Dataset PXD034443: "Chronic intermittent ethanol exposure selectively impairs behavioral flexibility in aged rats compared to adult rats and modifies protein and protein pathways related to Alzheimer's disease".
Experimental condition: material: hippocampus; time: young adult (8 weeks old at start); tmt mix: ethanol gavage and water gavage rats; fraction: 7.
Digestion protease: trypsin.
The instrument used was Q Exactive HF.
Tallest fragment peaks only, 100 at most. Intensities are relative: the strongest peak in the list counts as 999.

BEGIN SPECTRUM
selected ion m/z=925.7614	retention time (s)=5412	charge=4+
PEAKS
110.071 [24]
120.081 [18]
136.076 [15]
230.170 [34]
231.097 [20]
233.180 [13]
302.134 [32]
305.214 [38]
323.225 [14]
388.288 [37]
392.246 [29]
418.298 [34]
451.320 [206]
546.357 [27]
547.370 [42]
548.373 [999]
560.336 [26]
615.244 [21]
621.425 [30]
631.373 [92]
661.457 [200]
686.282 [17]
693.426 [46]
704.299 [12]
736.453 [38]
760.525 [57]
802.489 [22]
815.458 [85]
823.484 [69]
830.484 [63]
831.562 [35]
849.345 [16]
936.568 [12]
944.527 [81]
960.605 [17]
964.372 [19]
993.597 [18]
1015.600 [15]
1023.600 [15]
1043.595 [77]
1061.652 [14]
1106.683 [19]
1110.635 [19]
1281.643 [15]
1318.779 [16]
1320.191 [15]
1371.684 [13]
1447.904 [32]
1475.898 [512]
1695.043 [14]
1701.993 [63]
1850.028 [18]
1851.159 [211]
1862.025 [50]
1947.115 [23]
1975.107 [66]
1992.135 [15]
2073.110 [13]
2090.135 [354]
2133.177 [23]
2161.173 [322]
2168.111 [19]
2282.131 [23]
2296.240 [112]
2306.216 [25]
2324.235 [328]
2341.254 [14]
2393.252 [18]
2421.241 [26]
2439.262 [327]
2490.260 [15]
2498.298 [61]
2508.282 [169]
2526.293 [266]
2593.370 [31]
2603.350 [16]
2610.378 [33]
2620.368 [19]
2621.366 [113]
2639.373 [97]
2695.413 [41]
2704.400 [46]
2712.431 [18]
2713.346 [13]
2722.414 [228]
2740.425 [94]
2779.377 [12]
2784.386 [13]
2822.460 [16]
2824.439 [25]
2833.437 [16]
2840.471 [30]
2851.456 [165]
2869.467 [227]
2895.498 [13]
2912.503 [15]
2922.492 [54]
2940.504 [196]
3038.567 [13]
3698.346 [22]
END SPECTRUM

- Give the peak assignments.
  451.320 → y_1 +K[TMTpro]
548.373 → y_2 +P
661.457 → y_3 +L
760.525 → y_4 +V
831.562 → y_5 +A
960.605 → y_6 +E
1061.652 → y_7 +T
418.298 → b_1 +[TMTpro]-I
546.357 → b_2 +Q
693.426 → b_3 +F
830.484 → b_4 +H
944.527 → b_5 +N
1043.595 → b_6 +V
1475.898 → b_7 +K[TMTpro]
1701.993 → b_9 +PE
1862.025 → b_10 +C[Carbamidomethyl]
1975.107 → b_11 +L
2090.135 → b_12 +D
2161.173 → b_13 +A
2324.235 → b_14 +Y
2439.262 → b_15 +N[Deamidated]
2526.293 → b_16 +S
2639.373 → b_17 +L
1320.191 → b_17 2+
2740.425 → b_18 +T
2869.467 → b_19 +E
2940.504 → b_20 +A
2073.110 → b_12-NH3
2306.216 → b_14-H2O
2421.241 → b_15-H2O
2508.282 → b_16-H2O
2621.366 → b_17-H2O
2722.414 → b_18-H2O
2851.456 → b_19-H2O
2922.492 → b_20-H2O
802.489 → a_4
1015.600 → a_6
1447.904 → a_7
1947.115 → a_11
2133.177 → a_13
2296.240 → a_14
2498.298 → a_16
2712.431 → a_18
2912.503 → a_20
231.097 → internal-TE
302.134 → internal-TEA
615.244 → internal-PEC[Carbamidomethyl]LD
686.282 → internal-PEC[Carbamidomethyl]LDA
110.071 → immonium H
120.081 → immonium F
136.076 → immonium Y
305.214 → tag ion

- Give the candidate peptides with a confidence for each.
  [TMTpro]-IQFHNVK[TMTpro]PEC[Carbamidomethyl]LDAYN[Deamidated]SLTEAVLPK[TMTpro]
Estimated probability: 95%

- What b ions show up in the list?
  b1, b2, b3, b4, b5, b6, b7, b9, b10, b11, b12, b13, b14, b15, b16, b17, b18, b19 and b20.

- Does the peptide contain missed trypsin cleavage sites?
  None were missed.

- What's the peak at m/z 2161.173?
  m/z 2161.173 represents b_13, namely the first 13 residues (IQFHNVKPECLDA), charge 1+.